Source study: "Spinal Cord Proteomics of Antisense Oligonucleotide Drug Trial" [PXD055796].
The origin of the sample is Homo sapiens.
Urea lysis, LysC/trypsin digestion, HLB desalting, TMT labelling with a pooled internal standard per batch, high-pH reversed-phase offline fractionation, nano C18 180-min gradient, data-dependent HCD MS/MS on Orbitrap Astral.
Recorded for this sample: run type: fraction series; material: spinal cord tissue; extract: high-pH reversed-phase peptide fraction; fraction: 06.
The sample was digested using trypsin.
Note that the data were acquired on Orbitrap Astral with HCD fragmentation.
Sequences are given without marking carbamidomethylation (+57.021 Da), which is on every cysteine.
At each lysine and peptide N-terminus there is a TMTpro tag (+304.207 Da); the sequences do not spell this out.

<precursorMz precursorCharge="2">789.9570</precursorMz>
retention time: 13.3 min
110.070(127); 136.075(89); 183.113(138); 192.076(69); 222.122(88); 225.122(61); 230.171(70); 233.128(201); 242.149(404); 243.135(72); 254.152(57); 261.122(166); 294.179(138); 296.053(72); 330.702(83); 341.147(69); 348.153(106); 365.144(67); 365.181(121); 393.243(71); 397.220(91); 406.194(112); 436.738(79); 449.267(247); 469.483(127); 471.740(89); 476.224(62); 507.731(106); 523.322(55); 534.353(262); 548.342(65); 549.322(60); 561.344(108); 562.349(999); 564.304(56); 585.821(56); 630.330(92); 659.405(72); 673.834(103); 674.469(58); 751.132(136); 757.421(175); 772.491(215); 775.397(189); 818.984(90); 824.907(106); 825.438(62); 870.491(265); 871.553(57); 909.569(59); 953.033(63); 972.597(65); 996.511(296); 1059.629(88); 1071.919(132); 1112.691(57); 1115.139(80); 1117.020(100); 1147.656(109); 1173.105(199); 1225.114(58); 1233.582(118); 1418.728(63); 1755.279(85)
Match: SGIPIVTSPYQI (confident, 99%)
PTMs: only the fixed ones
Formula: C67[13C]7H120N14[15N]2O21
Calculated monoisotopic mass: 1577.8989 Da
Precursor error: +0.3 ppm
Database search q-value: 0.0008
Protein: Complement C3 (C3, P01024)
Location: 344-355
Measured neutral mass: 1577.899 Da
Peptide ends: one end was not made by the enzyme
Peaks accounted for:
- b2, 449.267
- b3, 562.349
- b4, 659.405
- b5, 772.491
- b6, 871.553
- b7, 972.597
- b8, 1059.629
- y2-H2O, 242.149
- y2-NH3, 243.135
- y3-NH3, 406.194
- a3, 534.353
- internal SPY, 348.153
- imm Y, 136.075